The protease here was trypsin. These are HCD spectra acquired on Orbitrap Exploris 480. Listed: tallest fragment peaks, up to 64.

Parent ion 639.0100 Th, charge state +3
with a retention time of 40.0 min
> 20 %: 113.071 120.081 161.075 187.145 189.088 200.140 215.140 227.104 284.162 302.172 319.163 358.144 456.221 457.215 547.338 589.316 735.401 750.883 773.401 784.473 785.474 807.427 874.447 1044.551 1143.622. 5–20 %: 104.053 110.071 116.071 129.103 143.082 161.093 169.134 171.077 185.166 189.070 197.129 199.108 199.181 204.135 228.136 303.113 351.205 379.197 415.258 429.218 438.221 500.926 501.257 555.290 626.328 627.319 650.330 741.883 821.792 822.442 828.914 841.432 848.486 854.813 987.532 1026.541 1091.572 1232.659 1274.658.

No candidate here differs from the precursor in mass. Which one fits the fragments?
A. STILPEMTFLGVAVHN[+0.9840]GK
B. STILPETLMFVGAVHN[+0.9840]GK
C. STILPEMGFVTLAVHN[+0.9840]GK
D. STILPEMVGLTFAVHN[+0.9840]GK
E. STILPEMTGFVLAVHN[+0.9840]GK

The answer is D.

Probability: 0.99
Identified fragments:
| m/z | ion |
|---|---|
| 204.135 | y2 +GK |
| 319.163 | y3 +N[+0.9840] |
| 456.221 | y4 +H |
| 555.290 | y5 +V |
| 626.328 | y6 +A |
| 773.401 | y7 +F |
| 874.447 | y8 +T |
| 987.532 | y9 +L |
| 1044.551 | y10 +G |
| 1143.622 | y11 +V |
| 1274.658 | y12 +M |
| 750.883 | y14(2+) +PE |
| 807.427 | y15(2+) +L |
| 189.088 | b2 +ST |
| 302.172 | b3 +I |
| 415.258 | b4 +L |
| 129.103 | y1-H2O |
| 429.218 | y8-NH3(2+) |
| 1026.541 | y10-H2O |
| 741.883 | y14-H2O(2+) |
| 171.077 | b2-H2O |
| 284.162 | b3-H2O |
| 161.093 | a2 |
| 187.145 | internal-TI-CO |
| 197.129 | internal-TI-H2O |
| 199.108 | internal-PE-CO |
| 215.140 | internal-TI |
| 227.104 | internal-PE |
| 358.144 | internal-PEM |
| 457.215 | internal-PEMV |
| 627.319 | internal-PEMVGL |
| 104.053 | Imm-M |
| 110.071 | Imm-H |
| 120.081 | Imm-F |